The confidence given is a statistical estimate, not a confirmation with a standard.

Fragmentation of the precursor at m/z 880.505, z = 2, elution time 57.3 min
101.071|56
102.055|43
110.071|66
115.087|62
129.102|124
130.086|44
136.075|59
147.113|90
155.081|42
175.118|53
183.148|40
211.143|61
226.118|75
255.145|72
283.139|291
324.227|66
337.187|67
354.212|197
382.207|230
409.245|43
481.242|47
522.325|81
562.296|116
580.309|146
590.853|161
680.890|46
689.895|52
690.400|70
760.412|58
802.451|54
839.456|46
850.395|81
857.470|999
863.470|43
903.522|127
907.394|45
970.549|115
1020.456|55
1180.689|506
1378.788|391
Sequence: VGGPAPTPLLPPSATASVK 0.90
Mods: none; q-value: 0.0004
Interpreted peaks:
857.470,y9
1180.689,y12
1378.788,y14
283.139,internal GGPA
382.207,b5
354.212,a5
590.853,y12(2+)
580.309,b7
903.522,b10
129.102,a2
562.296,b7-H2O
970.549,y10
147.113,y1
522.325,internal PTPLL
226.118,internal GPA
690.400,y14(2+) iso1
324.227,internal PLL
211.143,internal PL
760.412,y8
802.451,y17(2+)
689.895,y14(2+)
680.890,y14-H2O(2+)
839.456,y9-H2O
130.086,y1-NH3
409.245,internal PTPL
155.081,internal GP
183.148,internal PL-CO

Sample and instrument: The biological material was derived from Homo sapiens. Digest: trypsin. The measurements used Q Exactive as the mass spectrometer and HCD for fragmentation.